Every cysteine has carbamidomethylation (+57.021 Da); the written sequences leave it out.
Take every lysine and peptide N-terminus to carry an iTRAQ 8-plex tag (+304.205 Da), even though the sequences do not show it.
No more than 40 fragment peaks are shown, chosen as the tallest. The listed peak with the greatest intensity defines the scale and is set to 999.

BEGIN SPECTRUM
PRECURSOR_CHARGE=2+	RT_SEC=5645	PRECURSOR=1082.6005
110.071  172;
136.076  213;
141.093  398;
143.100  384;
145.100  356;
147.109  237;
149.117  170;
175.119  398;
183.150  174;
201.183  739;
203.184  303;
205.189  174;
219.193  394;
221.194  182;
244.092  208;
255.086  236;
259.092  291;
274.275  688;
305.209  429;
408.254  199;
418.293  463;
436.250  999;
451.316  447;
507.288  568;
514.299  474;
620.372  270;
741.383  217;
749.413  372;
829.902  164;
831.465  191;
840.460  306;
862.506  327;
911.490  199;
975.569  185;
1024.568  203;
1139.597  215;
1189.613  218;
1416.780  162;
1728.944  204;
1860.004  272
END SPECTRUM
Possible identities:
#1 MALELLTQEFGIPIER: high
Mods: only the fixed ones
Calculated mass: 2163.1916 Da
Precursor error: -2.4 ppm
Matched intensity: 38%
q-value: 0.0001
From protein: Alanine--tRNA ligase, cytoplasmic (AARS1, P49588)
Species: Homo sapiens
Stretches of unproven order: T7-E9, F10-I12, P13-E15
Peak labels:
436.250: b1
507.288: b2
514.299: y4
305.209: whole tag
175.119: y1
749.413: b4
862.506: b5
620.372: b3
1189.613: y10
1728.944: y15
408.254: a1
831.465: y7
975.569: b6

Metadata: Material from Homo sapiens was analysed. Sample details: material: uterosacral ligament connective tissue. The digest was prepared with trypsin. The spectra were recorded on Q Exactive.